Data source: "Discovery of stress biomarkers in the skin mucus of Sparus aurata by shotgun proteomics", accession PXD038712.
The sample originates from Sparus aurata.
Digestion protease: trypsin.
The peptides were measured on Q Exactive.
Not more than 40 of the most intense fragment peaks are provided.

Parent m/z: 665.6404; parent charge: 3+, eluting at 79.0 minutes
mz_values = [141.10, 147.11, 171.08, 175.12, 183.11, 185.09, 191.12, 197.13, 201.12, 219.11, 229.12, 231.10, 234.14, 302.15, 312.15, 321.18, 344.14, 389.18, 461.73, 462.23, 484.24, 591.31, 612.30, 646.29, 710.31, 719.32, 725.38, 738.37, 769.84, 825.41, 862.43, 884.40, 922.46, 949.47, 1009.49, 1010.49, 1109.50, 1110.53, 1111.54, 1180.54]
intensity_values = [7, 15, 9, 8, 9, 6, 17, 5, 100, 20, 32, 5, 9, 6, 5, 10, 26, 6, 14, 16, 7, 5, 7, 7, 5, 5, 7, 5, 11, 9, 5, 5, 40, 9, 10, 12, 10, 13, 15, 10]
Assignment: DLDLTEQAC[+57.0215]SHLQYSSK (prob. 99%)
Precursor mass error: -2.9 ppm; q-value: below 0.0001; From protein: Envoplakin-like (LOC115575925, A0A671TZM8); Position in protein: 369-385; Stretches of unproven order: D1-L2, E6-Q7
Peak identities: {"201.12": "a2", "229.12": "b2", "344.14": "b3", "147.11": "y1", "769.84": "y13^2", "1109.50": "y9", "321.18": "y3", "1180.54": "y10", "949.47": "y8", "234.14": "y2", "484.24": "y4", "612.30": "y5", "725.38": "y6", "231.10": "int TE", "710.31": "y12-18^2", "719.32": "y12^2", "862.43": "y7"}